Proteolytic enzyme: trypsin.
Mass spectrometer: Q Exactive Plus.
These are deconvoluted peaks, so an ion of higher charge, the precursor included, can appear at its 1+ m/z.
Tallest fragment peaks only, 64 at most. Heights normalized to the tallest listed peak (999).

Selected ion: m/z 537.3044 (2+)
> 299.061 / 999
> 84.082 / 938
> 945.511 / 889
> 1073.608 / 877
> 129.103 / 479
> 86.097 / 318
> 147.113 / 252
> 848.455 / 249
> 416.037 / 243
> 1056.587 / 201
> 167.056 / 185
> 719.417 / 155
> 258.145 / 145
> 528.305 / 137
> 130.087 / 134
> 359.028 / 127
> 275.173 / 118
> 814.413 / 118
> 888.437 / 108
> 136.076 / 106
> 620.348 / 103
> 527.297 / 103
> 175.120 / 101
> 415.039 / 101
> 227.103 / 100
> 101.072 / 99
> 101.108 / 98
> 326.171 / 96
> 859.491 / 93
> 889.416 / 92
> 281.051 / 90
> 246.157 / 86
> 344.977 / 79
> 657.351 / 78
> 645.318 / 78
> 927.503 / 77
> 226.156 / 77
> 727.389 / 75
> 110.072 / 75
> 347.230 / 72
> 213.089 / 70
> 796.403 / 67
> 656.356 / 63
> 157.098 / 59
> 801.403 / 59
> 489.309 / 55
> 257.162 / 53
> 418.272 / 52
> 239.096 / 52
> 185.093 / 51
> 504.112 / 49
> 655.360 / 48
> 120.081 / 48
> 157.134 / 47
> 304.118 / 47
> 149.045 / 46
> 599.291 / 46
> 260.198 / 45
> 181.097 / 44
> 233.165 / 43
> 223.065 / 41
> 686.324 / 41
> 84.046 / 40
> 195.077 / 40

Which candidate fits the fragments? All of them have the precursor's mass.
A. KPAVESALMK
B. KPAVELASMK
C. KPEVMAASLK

Candidate C: KPEVMAASLK. Series b and y, matched ions: 5 for A, 5 for B and 14 for C.

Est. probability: 99%
Peak annotations:
84.082,Imm-K-NH3
945.511,y9
1073.608,prec
129.103,y1-H2O
86.097,Imm-L/I
147.113,y1
848.455,y8
719.417,y7
528.305,prec-H2O^2
130.087,y1-NH3
814.413,b8
620.348,y6
101.108,a1
326.171,internal PEV
927.503,b9
226.156,b2
727.389,b7
347.230,y3
796.403,b8-H2O
656.356,b6
489.309,y5
418.272,y4
599.291,internal PEVMAA
260.198,y2
84.046,Imm-E-H2O